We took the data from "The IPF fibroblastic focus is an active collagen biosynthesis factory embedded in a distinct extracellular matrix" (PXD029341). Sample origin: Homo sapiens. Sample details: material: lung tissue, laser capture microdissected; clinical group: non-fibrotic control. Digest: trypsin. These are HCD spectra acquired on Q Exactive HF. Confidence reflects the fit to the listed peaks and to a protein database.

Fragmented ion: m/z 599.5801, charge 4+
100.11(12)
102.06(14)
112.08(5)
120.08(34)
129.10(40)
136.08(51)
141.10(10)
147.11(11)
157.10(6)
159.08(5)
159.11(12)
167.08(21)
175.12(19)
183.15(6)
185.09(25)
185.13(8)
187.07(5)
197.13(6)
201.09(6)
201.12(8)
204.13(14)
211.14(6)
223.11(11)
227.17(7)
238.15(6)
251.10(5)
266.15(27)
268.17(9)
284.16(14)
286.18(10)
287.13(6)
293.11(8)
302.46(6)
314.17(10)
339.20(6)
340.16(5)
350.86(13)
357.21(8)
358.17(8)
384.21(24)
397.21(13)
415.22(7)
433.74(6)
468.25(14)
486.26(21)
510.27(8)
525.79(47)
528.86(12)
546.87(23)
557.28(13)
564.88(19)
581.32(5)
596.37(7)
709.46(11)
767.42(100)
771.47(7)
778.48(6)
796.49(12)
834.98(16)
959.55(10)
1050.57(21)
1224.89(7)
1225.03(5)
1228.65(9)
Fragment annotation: 175.12: y1; 557.28: y5; 767.42: y7; 384.21: y7 2+; 433.74: y8 2+; 1050.57: y10; 525.79: y10 2+; 350.86: y10 3+; 596.37: b6; 709.46: b7; 796.49: b8; 959.55: b9; 266.15: b3-NH3; 778.48: b8-H2O; 1228.65: b12-H2O; 157.10: int(PS-CO); 159.08: int(AS); 167.08: int(PS-H2O); 183.15: int(PI-CO); 185.09: int(PS); 197.13: int(VP); 201.09: int(EA); 201.12: int(IS); 211.14: int(PI); 223.11: int(SY-CO); 227.17: int(LL); 251.10: int(SY); 268.17: int(PGI); 284.16: int(SVP); 293.11: int(YE); 102.06: E immonium; 136.08: Y immonium
Peptide call: KPGISLLSYEASVPSVPISTHGR, 90%
Mods: none; Monoisotopic mass: 2394.2907 Da; Explained intensity: 59%; Bond coverage: 9 of 22; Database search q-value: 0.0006; Source protein: Thyroglobulin (TG, P01266); Position in protein: 2186-2208; Taxon: Homo sapiens